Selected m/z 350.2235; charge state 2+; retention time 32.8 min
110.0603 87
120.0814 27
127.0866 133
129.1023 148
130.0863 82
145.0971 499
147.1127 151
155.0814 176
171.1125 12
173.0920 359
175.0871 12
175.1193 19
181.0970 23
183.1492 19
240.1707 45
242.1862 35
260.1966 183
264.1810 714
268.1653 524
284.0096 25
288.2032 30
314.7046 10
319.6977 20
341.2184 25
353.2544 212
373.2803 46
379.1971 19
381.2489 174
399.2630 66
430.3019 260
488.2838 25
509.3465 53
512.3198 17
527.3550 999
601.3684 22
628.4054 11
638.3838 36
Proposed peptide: ATPGLLK
Certainty: high
Runners-up: none
Mods: none
Theoretical neutral mass: 698.4327 Da
Error: -0.3 ppm
Bond coverage: 6 of 6
From protein: E1A-binding protein p400 (EP400, Q96L91)
Position in protein: 2321-2327
Ion assignments:
y1-H2O 129.1023
y1-NH3 130.0863
a2 145.0971
y1 147.1127
b2-H2O 155.0814
int GL 171.1125
b2 173.0920
y2-H2O 242.1862
y2 260.1966
y5^2 264.1810
int PGL 268.1653
y6^2 314.7046
precursor-H2O^2 341.2184
y3 373.2803
int PGLL 381.2489
y4 430.3019
y5 527.3550
y6 628.4054

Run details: Species of origin: Homo sapiens. The protease here was trypsin. Fragmented by HCD.